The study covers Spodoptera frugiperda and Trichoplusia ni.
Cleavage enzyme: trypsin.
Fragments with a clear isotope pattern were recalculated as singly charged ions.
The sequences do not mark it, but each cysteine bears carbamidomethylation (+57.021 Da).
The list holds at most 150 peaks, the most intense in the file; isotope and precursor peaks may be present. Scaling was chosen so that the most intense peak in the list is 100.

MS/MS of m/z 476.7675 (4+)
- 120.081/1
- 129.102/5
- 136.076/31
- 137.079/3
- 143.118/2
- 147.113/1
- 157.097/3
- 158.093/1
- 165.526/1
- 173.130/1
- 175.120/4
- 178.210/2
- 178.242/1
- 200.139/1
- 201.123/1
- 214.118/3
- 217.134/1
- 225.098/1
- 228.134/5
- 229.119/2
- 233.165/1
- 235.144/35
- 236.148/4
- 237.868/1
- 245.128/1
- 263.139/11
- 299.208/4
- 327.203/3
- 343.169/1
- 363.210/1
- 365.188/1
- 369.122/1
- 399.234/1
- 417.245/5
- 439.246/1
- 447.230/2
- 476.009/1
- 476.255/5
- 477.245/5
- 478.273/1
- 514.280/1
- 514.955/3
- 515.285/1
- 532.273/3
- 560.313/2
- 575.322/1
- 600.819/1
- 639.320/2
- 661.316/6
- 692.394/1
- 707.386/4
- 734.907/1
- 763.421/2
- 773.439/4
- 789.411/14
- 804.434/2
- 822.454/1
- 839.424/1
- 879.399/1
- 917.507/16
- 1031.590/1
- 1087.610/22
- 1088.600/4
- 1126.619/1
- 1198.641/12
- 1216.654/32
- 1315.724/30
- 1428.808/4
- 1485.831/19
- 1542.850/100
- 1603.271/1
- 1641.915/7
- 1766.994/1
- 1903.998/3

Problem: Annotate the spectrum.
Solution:
175.120	y1 +R
417.245	y3 +LE
532.273	y4 +D
661.316	y5 +E
789.411	y6 +K
917.507	y7 +K
1087.610	y9 +GI
363.210	y9^3
1216.654	y10 +E
1315.724	y11 +V
439.246	y11^3
1428.808	y12 +L
1485.831	y13 +G
1542.850	y14 +G
514.955	y14^3
1641.915	y15 +V
263.139	b2 +VY
158.093	y1-NH3
399.234	y3-H2O
1198.641	y10-H2O
734.907	y13-NH3^2
763.421	y14-NH3^2
245.128	b2-H2O
235.144	a2
129.102	internal-VG-CO
157.097	internal-VG
201.123	internal-VE-CO
214.118	internal-VGG
228.134	internal-GGL
229.119	internal-VE
299.208	internal-GIK
327.203	internal-VGGL
136.076	immonium Y
137.079	immonium Y+i
236.148	a2+i
515.285	y14^3+i

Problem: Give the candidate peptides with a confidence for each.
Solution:
1. VYVGGLVEGIKKEDLER | 99%

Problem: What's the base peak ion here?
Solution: What appears at m/z 1542.850 is y14, namely the last 14 residues (GGLVEGIKKEDLER), charge 1+.

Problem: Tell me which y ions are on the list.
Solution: y1, y3, y4, y5, y6, y7, y9, y10, y11, y12, y13, y14 and y15.

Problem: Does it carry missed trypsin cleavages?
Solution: Number missed: 2, directly after K11 and K12.

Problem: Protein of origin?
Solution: RNA-binding protein Rsf1 (LOC118265479, A0A2H1V327, Spodoptera frugiperda), residues 8 to 24; it is shared, with other genes numbering 1.